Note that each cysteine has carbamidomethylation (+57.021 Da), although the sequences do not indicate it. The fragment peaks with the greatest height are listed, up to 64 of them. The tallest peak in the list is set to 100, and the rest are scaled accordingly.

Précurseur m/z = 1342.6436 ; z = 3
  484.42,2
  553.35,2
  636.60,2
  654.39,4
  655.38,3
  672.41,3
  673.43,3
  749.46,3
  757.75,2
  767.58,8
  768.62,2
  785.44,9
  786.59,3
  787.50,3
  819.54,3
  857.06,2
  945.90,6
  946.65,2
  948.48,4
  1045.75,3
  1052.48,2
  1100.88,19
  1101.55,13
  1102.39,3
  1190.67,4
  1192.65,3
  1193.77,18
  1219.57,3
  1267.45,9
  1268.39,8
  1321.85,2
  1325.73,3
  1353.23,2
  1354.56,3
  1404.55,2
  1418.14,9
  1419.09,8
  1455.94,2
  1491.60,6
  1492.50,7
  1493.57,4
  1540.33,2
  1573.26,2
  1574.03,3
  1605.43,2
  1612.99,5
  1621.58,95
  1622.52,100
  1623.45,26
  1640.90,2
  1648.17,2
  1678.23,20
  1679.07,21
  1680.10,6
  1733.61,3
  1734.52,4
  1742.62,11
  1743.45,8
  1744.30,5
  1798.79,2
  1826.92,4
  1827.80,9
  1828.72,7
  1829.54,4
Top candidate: LTSAK(ac)ELPYFEGDFWPNVLEESIKELEQEEEER [0.70]; else (ac)-LTSAKELPYFEGDFWPNVLEESIKELEQEEEER [0.25]
Same sequence; the site is what is uncertain.
Matched peaks for the leading candidate: 819.54 -> y6, 948.48 -> y7 +E, 1100.88 -> y18(2+), 1193.77 -> y19(2+) +W, 1267.45 -> y20(2+) +F, 1418.14 -> y23(2+) +EGD, 1621.58 -> y26(2+) +PYF, 1678.23 -> y27(2+) +L, 1742.62 -> y28(2+) +E, 1827.80 -> y29(2+) +K(ac), 672.41 -> b6, 785.44 -> b7 +L, 1045.75 -> b9 +PY, 1192.65 -> b10 +F, 1826.92 -> b15, 1354.56 -> b23(2+), 654.39 -> b6-H2O, 767.58 -> b7-H2O, 768.62 -> b7-H2O 13C, 786.59 -> b7 13C

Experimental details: Proteins were digested with trypsin. Instrument and fragmentation method: LTQ Orbitrap Elite, CID. Expect fragment mass errors of up to 0.5 m/z.